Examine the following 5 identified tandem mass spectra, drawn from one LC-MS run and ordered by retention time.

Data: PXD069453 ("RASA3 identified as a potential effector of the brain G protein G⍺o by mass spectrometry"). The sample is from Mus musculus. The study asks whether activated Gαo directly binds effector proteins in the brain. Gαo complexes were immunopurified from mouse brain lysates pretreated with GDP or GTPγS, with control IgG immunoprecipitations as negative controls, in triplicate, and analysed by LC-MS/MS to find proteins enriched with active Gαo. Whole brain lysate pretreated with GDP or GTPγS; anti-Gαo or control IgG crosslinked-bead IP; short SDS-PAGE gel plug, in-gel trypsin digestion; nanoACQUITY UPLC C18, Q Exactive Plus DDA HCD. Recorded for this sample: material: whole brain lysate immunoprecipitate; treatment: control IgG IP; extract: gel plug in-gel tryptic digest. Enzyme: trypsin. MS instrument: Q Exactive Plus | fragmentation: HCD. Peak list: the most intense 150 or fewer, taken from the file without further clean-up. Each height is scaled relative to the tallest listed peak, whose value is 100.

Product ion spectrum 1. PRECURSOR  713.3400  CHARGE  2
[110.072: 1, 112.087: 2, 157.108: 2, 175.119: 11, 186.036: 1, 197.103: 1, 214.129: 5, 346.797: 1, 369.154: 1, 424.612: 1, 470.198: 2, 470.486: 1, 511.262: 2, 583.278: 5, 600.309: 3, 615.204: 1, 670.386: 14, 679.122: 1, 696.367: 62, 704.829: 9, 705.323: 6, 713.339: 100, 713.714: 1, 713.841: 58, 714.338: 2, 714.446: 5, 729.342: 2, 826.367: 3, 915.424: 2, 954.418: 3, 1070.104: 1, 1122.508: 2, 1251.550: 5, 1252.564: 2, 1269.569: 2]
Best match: RGPAEGEEAGPAER
Confidence: 0.99
Fragment annotation: 112.087 is imm R-NH3, 157.108 is y1-H2O, 175.119 is y1, 197.103 is b2-NH3, 214.129 is b2, 511.262 is b5, 583.278 is y6-NH3, 600.309 is y6, 704.829 is precursor-NH3 2+, 713.339 is precursor 2+, 713.841 is precursor 2+ isotope, 714.338 is precursor 2+ 2nd isotope, 729.342 is y7, 826.367 is b8, 915.424 is y9, 954.418 is b10, 1122.508 is b12, 1251.550 is b13, 1252.564 is b13 isotope, 1269.569 is y13

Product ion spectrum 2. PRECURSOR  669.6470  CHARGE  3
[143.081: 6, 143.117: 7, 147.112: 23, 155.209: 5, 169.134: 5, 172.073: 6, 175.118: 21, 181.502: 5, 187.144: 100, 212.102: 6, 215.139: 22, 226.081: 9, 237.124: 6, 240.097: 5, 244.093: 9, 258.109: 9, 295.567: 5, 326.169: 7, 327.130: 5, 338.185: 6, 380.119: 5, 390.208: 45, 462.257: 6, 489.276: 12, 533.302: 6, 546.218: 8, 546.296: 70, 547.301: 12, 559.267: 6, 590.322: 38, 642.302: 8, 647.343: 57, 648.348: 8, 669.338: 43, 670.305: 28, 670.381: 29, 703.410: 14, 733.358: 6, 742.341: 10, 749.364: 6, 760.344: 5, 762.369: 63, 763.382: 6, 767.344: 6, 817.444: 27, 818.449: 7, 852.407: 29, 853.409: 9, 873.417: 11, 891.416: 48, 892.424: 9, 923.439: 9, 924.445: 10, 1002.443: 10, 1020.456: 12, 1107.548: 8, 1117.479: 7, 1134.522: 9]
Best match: TIQESSNLNEEDTGVTNR
Confidence: 0.99
Fragment annotation: 175.118 is y1, 187.144 is a2, 215.139 is b2, 226.081 is internal NE-H2O, 240.097 is internal QE-H2O, 244.093 is internal NE, 258.109 is internal QE, 326.169 is b3-NH3, 390.208 is y3, 489.276 is y4, 546.296 is y5, 547.301 is y5 isotope, 559.267 is b5, 647.343 is y6, 648.348 is y6 isotope, 742.341 is b7-H2O, 760.344 is b7, 762.369 is y7, 873.417 is b8, 891.416 is y8, 892.424 is y8 isotope, 1002.443 is y9-H2O, 1020.456 is y9, 1117.479 is y10-NH3

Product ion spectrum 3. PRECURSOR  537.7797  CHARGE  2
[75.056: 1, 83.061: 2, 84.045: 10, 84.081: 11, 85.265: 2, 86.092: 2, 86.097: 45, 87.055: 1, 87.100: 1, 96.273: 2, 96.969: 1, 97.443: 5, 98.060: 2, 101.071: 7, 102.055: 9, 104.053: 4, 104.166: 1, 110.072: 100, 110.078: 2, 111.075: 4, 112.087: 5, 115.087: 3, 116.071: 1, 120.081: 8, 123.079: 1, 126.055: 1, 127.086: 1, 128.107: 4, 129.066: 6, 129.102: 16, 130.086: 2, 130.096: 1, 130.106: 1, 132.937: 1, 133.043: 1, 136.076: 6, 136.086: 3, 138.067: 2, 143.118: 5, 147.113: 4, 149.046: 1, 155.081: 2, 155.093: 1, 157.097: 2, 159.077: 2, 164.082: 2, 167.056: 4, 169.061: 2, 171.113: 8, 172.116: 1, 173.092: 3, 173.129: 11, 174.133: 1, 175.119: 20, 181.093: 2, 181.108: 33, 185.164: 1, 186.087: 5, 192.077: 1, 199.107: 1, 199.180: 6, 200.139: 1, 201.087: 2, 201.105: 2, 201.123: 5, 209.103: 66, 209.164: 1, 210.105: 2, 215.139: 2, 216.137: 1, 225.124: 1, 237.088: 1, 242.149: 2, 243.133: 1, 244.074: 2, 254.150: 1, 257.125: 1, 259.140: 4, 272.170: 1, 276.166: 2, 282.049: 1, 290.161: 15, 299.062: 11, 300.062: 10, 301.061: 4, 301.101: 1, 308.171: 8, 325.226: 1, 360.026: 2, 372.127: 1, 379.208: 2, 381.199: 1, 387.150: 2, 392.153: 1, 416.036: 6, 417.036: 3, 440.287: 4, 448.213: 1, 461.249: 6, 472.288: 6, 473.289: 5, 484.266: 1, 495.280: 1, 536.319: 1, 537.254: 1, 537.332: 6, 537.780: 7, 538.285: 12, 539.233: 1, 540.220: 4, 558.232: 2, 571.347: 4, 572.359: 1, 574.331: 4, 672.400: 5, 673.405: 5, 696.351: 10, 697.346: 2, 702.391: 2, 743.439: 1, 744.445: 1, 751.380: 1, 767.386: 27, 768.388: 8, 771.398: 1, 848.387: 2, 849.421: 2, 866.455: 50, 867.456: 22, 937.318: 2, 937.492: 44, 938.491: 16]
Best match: HAVAC(cam)FLTR
Confidence: 0.99
Fragment annotation: 86.097 is imm L/I, 87.100 is imm L/I isotope, 110.072 is imm H, 111.075 is imm H isotope, 112.087 is imm R-NH3, 120.081 is imm F, 133.043 is imm C(cam), 143.118 is internal AV-CO, 171.113 is internal AV, 172.116 is internal AV isotope, 175.119 is y1, 181.108 is a2, 209.103 is b2, 210.105 is b2 isotope, 215.139 is internal LT, 242.149 is internal AVA, 259.140 is y2-NH3, 276.166 is y2, 290.161 is b3-H2O, 308.171 is b3, 379.208 is b4, 537.780 is precursor 2+, 696.351 is y5, 767.386 is y6, 768.388 is y6 isotope, 849.421 is y7-NH3, 866.455 is y7, 867.456 is y7 isotope, 937.492 is y8, 938.491 is y8 isotope

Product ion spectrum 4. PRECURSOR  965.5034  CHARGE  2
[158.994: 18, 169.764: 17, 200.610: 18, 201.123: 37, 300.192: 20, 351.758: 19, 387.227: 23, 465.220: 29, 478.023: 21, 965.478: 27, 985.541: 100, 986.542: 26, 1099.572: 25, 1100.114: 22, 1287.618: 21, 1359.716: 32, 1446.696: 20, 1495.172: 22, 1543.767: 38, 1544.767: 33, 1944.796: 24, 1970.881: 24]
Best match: TVVSPSPYNPQVASGTLGR
Confidence: 0.90
Fragment annotation: 201.123 is b2, 300.192 is b3, 387.227 is b4, 985.541 is y10, 986.542 is y10 isotope, 1099.572 is y11, 1359.716 is y13, 1543.767 is y15, 1544.767 is y15 isotope

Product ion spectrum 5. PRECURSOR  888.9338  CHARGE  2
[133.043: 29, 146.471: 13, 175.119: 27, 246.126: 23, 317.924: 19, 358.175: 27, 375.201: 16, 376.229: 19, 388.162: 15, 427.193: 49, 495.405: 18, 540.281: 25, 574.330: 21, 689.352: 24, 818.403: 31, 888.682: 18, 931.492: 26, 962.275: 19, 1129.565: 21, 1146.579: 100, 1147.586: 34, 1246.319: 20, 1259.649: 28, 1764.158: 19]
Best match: (pyro)-QFVC(cam)INTLEDTQAVR
Confidence: 0.99
Fragment annotation: 133.043 is imm C(cam), 175.119 is y1, 358.175 is b3, 388.162 is internal C(cam)IN, 574.330 is y5, 689.352 is y6, 818.403 is y7, 931.492 is y8, 1129.565 is y10-NH3, 1146.579 is y10, 1147.586 is y10 isotope, 1259.649 is y11